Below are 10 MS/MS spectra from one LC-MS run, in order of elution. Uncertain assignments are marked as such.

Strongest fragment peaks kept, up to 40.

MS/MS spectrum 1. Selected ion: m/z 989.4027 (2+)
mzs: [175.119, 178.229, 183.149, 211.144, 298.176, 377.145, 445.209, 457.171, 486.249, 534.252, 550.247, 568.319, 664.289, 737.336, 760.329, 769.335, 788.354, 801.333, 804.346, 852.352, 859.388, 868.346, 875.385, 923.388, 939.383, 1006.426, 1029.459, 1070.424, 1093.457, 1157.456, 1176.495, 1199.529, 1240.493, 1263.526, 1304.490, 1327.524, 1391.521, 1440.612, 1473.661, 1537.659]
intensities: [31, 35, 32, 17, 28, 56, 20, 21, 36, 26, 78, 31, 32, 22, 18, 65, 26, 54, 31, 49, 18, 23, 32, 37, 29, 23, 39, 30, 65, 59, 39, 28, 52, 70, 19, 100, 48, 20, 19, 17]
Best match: FNDPLSM[Oxidation]SMAGM[Dioxidation]NPMMR
Conf.: 85%
Modified residues: oxidation on M7 and dioxidation on M12; Mass error: -0.7 ppm; Share of listed intensity explained: 47%; Residues the ladder does not order: F1-D3, P4-L5, G11-N13, P14-M16
Peak identities:
y1: 175.12
int(PLS): 298.18
b3: 377.15
int(PLSM[Oxidation]): 445.21
b4-NH3: 457.17
y4: 534.25
y14-CH4SO(2+): 769.34
y14(2+): 801.33
y7: 868.35
y8: 939.38
y9: 1070.42
y10: 1157.46
y11-CH4SO: 1240.49
y11: 1304.49
y12-CH4SO: 1327.52
y12: 1391.52
y13-CH4SO: 1440.61
y14-CH4SO: 1537.66

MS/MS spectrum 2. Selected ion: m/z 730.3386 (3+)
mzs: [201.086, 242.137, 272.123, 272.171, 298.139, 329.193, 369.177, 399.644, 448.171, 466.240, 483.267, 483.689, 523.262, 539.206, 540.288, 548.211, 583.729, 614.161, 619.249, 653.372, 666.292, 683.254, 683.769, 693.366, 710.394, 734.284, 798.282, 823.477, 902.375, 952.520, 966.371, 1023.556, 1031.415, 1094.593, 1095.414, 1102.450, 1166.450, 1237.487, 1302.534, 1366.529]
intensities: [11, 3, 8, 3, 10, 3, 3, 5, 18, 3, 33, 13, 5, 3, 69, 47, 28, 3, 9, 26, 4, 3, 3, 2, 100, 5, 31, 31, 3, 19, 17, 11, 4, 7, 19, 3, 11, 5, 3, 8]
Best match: LAGMM[Dioxidation]M[Oxidation]DPAEAAELGLGPGGPR
Conf.: 40%
Alternatives: LAGM[Dioxidation]MM[Oxidation]DPAEAAELGLGPGGPR - 30%; LAGM[Dioxidation]M[Oxidation]MDPAEAAELGLGPGGPR - 20%
Peak identities (best match):
int(AE): 201.09
y5(2+): 242.14
int(AEA): 272.12
y2: 272.17
int(PAE): 298.14
y3: 329.19
int(PAEA): 369.18
y5-NH3: 466.24
y5: 483.27
y6-NH3: 523.26
y6: 540.29
y7: 653.37
b6: 683.25
y8-NH3: 693.37
y8: 710.39
b7-CH4SO: 734.28
b7: 798.28
y9: 823.48
b9-CH4SO: 902.38
y10: 952.52
b9: 966.37
y11: 1023.56
b10-CH4SO: 1031.42
y12: 1094.59
b10: 1095.41
b11-CH4SO: 1102.45
b11: 1166.45
b12: 1237.49
b13-CH4SO: 1302.53
b13: 1366.53

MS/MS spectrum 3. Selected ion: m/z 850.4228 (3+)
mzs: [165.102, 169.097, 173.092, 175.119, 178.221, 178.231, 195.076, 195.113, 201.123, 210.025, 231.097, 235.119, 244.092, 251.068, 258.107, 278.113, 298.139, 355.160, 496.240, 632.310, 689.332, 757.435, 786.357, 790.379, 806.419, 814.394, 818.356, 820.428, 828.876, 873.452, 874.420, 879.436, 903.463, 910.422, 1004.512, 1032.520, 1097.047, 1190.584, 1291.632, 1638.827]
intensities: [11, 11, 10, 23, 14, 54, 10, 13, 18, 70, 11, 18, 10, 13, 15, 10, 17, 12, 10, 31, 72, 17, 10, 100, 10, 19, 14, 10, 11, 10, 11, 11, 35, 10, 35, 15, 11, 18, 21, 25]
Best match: LDQQ[Deamidated]SSLHPHLTWTLTGGGTGGQR via the M+1 peak
Conf.: 50%
Alternatives: LDQ[Deamidated]QSSLHPHLTWTLTGGGTGGQR via the M+1 peak - 40%
Peak identities (best match):
y1: 175.12
a2: 201.12
int(HP): 235.12
int(DQ): 244.09
int(QQ[Deamidated]): 258.11
y7: 632.31
y8: 689.33
y9: 790.38
b14-H2O(2+): 814.39
y17-H2O(2+): 879.44
y10: 903.46
b8: 910.42
y11: 1004.51
y12: 1190.58
y13: 1291.63
y16: 1638.83

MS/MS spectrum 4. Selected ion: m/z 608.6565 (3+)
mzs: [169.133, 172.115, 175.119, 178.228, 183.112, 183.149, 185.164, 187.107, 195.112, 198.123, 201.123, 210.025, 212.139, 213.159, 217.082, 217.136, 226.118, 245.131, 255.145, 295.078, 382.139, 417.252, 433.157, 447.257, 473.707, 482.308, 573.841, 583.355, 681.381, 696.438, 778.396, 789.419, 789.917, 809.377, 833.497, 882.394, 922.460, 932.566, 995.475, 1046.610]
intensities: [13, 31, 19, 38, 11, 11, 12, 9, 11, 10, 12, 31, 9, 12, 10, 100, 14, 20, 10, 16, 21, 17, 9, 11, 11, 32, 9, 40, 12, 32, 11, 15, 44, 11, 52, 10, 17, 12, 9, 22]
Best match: MLTN[Deamidated]TDVNVHITPLPR via the M+2 peak
Conf.: 90%
Modified residues: deamidation on N4; Share of listed intensity explained: 56%; Residues the ladder does not order: M1-L2, T3-N4, T5-V7, P13-P15
Peak identities:
y1: 175.12
int(TN[Deamidated]): 217.08
a2: 217.14
b2: 245.13
y2-NH3: 255.15
y7(2+): 417.25
int(TN[Deamidated]TD): 433.16
y4: 482.31
y5: 583.36
y12(2+): 681.38
y6: 696.44
y14(2+): 789.42
y14(2+)+i: 789.92
y7: 833.50
y8: 932.57
y9: 1046.61

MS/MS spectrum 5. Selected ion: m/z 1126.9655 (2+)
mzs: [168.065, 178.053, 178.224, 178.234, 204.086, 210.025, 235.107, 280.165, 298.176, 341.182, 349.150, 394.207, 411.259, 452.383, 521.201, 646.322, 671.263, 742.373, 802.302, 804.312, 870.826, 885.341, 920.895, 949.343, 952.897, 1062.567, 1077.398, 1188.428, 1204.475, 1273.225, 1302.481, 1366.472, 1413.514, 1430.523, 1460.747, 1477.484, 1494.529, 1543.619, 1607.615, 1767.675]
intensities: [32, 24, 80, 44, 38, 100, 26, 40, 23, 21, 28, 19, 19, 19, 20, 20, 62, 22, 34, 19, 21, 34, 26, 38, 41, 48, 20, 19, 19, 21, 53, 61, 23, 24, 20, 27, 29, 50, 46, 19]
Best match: YANPSLLQC[Carbamidomethyl]Q[Deamidated]QM[Oxidation]MGC[Carbamidomethyl]C[Carbamidomethyl]FK
Conf.: 85%
Alternatives: YANPSLLQC[Carbamidomethyl]QQ[Deamidated]M[Oxidation]MGC[Carbamidomethyl]C[Carbamidomethyl]FK - 5%; YANPSLLQC[Carbamidomethyl]Q[Deamidated]QMM[Oxidation]GC[Carbamidomethyl]C[Carbamidomethyl]FK - 5%
Modified residues: carbamidomethylation on C9, deamidation on Q10, oxidation on M12, carbamidomethylation on C15 and carbamidomethylation on C16; Mass error: -1.3 ppm; Share of listed intensity explained: 54%; Residues the ladder does not order: Y1-A2, P4-L6, C9-Q10, G14-K18
Peak identities (best match):
b2: 235.11
int(PSL-H2O): 280.17
int(PSL): 298.18
b3: 349.15
int(PSLL): 411.26
b6: 646.32
y5: 671.26
b7-NH3: 742.37
y6: 802.30
y12(2+): 804.31
y7-CH4SO: 885.34
y15-CH4SO(2+): 920.90
y7: 949.34
y15(2+): 952.90
y8: 1077.40
y10-CH4SO: 1302.48
y10: 1366.47
y11-CH4SO: 1430.52
y11: 1494.53
y12-CH4SO: 1543.62
y12: 1607.62

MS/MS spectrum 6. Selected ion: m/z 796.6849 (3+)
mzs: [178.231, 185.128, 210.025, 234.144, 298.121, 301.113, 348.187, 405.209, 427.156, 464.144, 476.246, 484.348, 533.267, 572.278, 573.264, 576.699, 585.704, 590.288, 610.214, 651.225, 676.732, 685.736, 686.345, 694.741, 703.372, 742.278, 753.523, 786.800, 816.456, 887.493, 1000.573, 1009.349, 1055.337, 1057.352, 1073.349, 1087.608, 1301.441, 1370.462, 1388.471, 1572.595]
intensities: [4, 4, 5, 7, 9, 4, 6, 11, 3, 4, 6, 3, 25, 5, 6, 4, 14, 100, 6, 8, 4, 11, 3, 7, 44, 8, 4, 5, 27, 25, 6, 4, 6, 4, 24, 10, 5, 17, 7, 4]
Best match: GSASSGM[Dioxidation]SGGM[Oxidation]DPMSLALLGGAGNSK
Conf.: 80%
Peak identities:
int(LA): 185.13
y2: 234.14
y3: 348.19
y4: 405.21
y5: 476.25
y6: 533.27
y7-H2O: 572.28
y7-NH3: 573.26
y7: 590.29
b7: 610.21
y8-NH3: 686.35
y8: 703.37
y9: 816.46
y10: 887.49
y11: 1000.57
b12-CH4SO: 1009.35
b12-H2O: 1055.34
b12: 1073.35
y12: 1087.61
b14: 1301.44
b15-H2O: 1370.46
b15: 1388.47
b17: 1572.60

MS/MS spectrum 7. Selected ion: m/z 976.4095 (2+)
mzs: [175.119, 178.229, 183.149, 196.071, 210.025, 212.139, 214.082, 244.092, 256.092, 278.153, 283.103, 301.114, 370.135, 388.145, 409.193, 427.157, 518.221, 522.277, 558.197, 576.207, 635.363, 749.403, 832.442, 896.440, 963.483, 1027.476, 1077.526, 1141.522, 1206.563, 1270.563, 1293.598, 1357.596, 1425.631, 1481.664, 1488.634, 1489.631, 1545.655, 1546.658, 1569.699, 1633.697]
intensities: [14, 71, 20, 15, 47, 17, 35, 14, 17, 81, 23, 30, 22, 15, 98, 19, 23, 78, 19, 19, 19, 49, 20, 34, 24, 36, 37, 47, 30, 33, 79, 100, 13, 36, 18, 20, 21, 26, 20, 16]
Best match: GSSSSGMSENMM[Oxidation]NMLLMK via the M+1 peak
Conf.: 95%
Modified residues: oxidation on M12; Share of listed intensity explained: 60%; Residues the ladder does not order: G1-S5, M14-L16, M17-K18
Peak identities:
b3-H2O: 214.08
y2: 278.15
b4-H2O: 301.11
b5-H2O: 388.15
b7-H2O: 576.21
y5: 635.36
y6: 749.40
y7-CH4SO: 832.44
y7: 896.44
y8-CH4SO: 963.48
y8: 1027.48
y9-CH4SO: 1077.53
y9: 1141.52
y10-CH4SO: 1206.56
y10: 1270.56
y11-CH4SO: 1293.60
y11: 1357.60
y13-CH4SO: 1481.66
y12: 1488.63
y12+i: 1489.63
y13: 1545.66
y13+i: 1546.66

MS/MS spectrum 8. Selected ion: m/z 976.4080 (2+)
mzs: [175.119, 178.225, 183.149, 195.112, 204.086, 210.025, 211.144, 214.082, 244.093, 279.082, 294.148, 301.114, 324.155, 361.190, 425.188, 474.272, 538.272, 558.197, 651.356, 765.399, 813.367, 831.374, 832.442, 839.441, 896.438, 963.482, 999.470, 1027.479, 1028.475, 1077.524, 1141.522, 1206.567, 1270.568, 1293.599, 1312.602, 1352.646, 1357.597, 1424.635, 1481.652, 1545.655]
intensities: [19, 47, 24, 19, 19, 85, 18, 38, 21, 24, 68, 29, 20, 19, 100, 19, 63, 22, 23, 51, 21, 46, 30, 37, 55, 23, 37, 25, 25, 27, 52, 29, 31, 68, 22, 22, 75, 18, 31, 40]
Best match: GSSSSGMSENMMNMLLM[Oxidation]K via the M+1 peak
Conf.: 95%
Modified residues: oxidation on M17; Share of listed intensity explained: 51%; Residues the ladder does not order: G1-S5, G6-M7, M14-L16, M17-K18
Peak identities:
b3-H2O: 214.08
y2: 294.15
b4-H2O: 301.11
y5: 651.36
y6: 765.40
y7-CH4SO: 832.44
y7: 896.44
y8-CH4SO: 963.48
y8: 1027.48
y8+i: 1028.48
y9-CH4SO: 1077.52
y9: 1141.52
y10-CH4SO: 1206.57
y10: 1270.57
y11-CH4SO: 1293.60
y11: 1357.60
y12-CH4SO: 1424.64
y13-CH4SO: 1481.65
y13: 1545.66

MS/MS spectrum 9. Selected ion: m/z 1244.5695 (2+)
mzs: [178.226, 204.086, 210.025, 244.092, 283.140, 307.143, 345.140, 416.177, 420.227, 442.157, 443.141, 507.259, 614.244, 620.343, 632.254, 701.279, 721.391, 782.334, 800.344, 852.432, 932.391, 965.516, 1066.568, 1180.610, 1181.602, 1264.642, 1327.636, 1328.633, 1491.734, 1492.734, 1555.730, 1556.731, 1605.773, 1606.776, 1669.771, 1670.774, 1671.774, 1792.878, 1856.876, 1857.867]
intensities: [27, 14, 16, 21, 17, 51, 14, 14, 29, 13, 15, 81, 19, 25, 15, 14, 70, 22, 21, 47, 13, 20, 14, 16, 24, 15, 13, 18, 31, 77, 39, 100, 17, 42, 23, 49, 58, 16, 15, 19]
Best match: ATQDN[Deamidated]TSVNPMM[Oxidation]NTLMTLSLC[Carbamidomethyl]K via the M+1 peak
Conf.: 85%
Modified residues: deamidation on N5, oxidation on M12 and carbamidomethylation on C21; Share of listed intensity explained: 83%; Residues the ladder does not order: A1-D4, N5-T6, S7-V8, P10-M11, C21-K22
Peak identities:
int(QD): 244.09
b3-H2O: 283.14
y2: 307.14
int(TQD): 345.14
b4: 416.18
y3: 420.23
y4: 507.26
b6-H2O: 614.24
y5: 620.34
b6: 632.25
b7-H2O: 701.28
y6: 721.39
b8-H2O: 800.34
y7: 852.43
b9: 932.39
y8: 965.52
y9: 1066.57
y10: 1180.61
y11: 1327.64
y11+i: 1328.63
y13-CH4SO: 1491.73
y13-CH4SO+i: 1492.73
y13: 1555.73
y13+i: 1556.73
y14-CH4SO: 1605.77
y14-CH4SO+i: 1606.78
y14: 1669.77
y14+i: 1670.77
y14+2i: 1671.77

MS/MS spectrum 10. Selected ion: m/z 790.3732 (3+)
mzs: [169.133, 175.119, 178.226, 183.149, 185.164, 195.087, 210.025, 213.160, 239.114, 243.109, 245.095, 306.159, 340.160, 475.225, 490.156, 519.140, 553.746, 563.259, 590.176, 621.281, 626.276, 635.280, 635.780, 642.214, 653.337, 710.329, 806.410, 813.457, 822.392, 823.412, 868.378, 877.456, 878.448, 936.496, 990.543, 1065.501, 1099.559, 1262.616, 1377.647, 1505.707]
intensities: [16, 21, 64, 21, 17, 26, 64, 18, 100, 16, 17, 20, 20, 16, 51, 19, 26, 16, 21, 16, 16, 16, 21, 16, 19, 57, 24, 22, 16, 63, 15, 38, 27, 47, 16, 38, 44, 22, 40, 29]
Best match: THTGEVTHQDYYLLFQEMR via the M+1 peak
Conf.: 99%
Modified residues: none; Share of listed intensity explained: 51%; Residues the ladder does not order: T1-H2, G4-H8, Q16-E17
Peak identities:
y1: 175.12
b2: 239.11
y2: 306.16
b3: 340.16
b10(2+): 553.75
y4: 563.26
b11-H2O(2+): 626.28
b11(2+): 635.28
b11(2+)+i: 635.78
y5: 710.33
y6: 823.41
y7: 936.50
y17(2+): 1065.50
y8: 1099.56
y9: 1262.62
y10: 1377.65
y11: 1505.71

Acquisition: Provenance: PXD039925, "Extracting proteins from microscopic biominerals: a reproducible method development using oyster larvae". Species of origin: Magallana hongkongensis. Digestion protease: trypsin. Acquisition: HCD on Orbitrap Fusion Lumos.